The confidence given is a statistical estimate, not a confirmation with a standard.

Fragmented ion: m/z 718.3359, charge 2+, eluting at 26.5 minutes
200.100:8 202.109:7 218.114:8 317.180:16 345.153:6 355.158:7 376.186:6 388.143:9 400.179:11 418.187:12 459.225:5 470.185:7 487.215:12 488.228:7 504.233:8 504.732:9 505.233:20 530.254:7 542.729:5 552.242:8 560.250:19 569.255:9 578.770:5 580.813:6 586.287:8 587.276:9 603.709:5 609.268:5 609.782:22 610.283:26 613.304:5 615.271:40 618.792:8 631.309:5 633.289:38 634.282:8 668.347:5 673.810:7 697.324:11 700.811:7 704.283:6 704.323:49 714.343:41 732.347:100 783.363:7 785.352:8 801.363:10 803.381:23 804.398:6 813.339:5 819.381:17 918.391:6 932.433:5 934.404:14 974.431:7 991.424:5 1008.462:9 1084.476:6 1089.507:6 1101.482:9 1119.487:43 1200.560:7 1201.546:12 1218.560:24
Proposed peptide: TTSGASQVSDGQVQA
Estimated probability: 0.99
Runners-up: none close
Mods: none
Monoisotopic mass: 1434.6587 Da
Error: -1.0 ppm
Protein match: Cell wall mannoprotein PIR3 (PIR3, Q03180)
Order not shown by the fragments: T1-G4, Q14-A15
Peak annotations: 218.114 y2, 317.180 y3, 388.143 internal-SDGQ, 400.179 b5-H2O, 418.187 b5, 487.215 b6-H2O, 505.233 b6, 615.271 b7-H2O, 633.289 b7, 704.323 y7, 714.343 b8-H2O, 732.347 b8, 801.363 b9-H2O, 803.381 y8, 819.381 b9, 934.404 b10, 991.424 b11, 1089.507 y11, 1101.482 b12-H2O, 1119.487 b12, 1200.560 b13-H2O, 1201.546 b13-NH3, 1218.560 b13

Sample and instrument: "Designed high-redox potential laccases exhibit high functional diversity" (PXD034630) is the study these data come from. Sampled organism(s): Saccharomyces cerevisiae. Conditions of this sample: material: gel band of secreted recombinant laccase; genotype: expressing PROSS-designed Trametes hirsuta laccase Th3; treatment: N-deglycosylation. The proteins had been digested by trypsin. The mass spectrometer used for acquisition was maXis.